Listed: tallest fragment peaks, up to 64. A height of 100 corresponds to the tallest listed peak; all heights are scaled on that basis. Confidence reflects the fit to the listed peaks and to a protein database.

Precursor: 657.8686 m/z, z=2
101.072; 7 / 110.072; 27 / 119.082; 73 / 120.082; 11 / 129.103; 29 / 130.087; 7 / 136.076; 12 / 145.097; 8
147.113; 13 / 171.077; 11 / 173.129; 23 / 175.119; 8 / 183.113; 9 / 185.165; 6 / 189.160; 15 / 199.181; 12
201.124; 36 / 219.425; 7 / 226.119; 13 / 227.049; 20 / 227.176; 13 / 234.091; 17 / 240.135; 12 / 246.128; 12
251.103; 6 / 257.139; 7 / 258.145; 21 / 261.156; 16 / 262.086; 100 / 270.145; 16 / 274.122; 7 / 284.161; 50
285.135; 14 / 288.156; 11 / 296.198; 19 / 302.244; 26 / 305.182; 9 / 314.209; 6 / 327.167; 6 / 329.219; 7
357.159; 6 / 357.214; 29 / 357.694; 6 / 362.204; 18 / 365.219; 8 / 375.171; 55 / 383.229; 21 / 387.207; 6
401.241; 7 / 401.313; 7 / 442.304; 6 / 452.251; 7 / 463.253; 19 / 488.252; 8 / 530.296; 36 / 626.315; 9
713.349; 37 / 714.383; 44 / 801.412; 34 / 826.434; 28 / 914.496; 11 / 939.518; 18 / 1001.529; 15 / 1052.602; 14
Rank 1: LSLSLSPSPQTGK (high, 99%)
Modifications: none | Formula: C57H99N15O20 | Calculated monoisotopic mass: 1313.7191 Da | Mass error: +2.7 ppm | Intensity explained: 30% | Bond coverage: 8 of 12 | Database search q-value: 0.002 | From protein: Sperm-associated antigen 5 (SPAG5, Q96R06) | Location: 7-19 | Organism: Homo sapiens | Neutral mass: 1313.723 Da | Residues the ladder does not order: L1-S2, P7-S8, P9-Q10, T11-G12
Explained peaks: 147.113 y1 | 305.182 y3 | 530.296 y5 | 714.383 y7 | 357.694 y7++ | 801.412 y8 | 914.496 y9 | 1001.529 y10 | 201.124 b2 | 314.209 b3 | 401.241 b4 | 129.103 y1-H2O | 130.087 y1-NH3 | 288.156 y3-NH3 | 183.113 b2-H2O | 296.198 b3-H2O | 383.229 b4-H2O | 173.129 a2 | 327.167 internal-PQT | 101.072 immonium Q

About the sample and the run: The sample derives from Homo sapiens. Conditions of this sample: strain: U2OS; material: cells; treatment: MG132 (proteasome inhibitor); dose: 10 µM; time: 4 h; medium: DMEM with 10% fetal bovine serum; extract: diGly (K-ε-GG) antibody enrichment; fraction: pool P2. Proteins were digested with trypsin. Recorded with HCD fragmentation (instrument: Q Exactive).